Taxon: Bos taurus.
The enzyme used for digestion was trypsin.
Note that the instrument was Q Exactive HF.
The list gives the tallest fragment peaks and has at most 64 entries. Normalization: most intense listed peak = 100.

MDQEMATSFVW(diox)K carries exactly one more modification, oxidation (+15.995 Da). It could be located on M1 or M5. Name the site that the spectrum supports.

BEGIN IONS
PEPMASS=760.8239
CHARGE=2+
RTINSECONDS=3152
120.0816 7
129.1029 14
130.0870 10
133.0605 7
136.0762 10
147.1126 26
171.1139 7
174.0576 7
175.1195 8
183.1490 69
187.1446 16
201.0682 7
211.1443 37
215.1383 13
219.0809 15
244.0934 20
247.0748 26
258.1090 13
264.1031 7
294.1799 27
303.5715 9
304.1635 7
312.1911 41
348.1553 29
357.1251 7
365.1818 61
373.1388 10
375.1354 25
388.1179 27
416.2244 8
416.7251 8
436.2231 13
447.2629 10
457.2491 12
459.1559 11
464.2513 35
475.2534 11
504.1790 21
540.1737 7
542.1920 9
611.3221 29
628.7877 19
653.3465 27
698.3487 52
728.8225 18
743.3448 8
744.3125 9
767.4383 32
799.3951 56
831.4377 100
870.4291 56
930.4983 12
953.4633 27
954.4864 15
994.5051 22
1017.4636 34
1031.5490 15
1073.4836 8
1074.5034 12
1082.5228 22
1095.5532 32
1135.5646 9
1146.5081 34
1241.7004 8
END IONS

The location is M5: MDQEM(ox)ATSFVW(diox)K. Take b2 at 247.0748, y8 at 1017.4636 and y9 at 1146.5081: this evidence fits M5 and not M1.

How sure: 0.90
Assigned peaks:
| m/z | ion |
|---|---|
| 120.0816 | immonium F |
| 129.1029 | y1-H2O |
| 130.0870 | y1-NH3 |
| 147.1126 | y1 |
| 219.0809 | a2 |
| 247.0748 | b2 |
| 348.1553 | y2-NH3 |
| 357.1251 | b3-H2O |
| 365.1818 | y2 |
| 375.1354 | b3 |
| 464.2513 | y3 |
| 504.1790 | b4 |
| 611.3221 | y4 |
| 628.7877 | y10-H2O²⁺ |
| 698.3487 | y5 |
| 728.8225 | p-CH4SO²⁺ |
| 799.3951 | y6 |
| 870.4291 | y7 |
| 1017.4636 | y8 |
| 1146.5081 | y9 |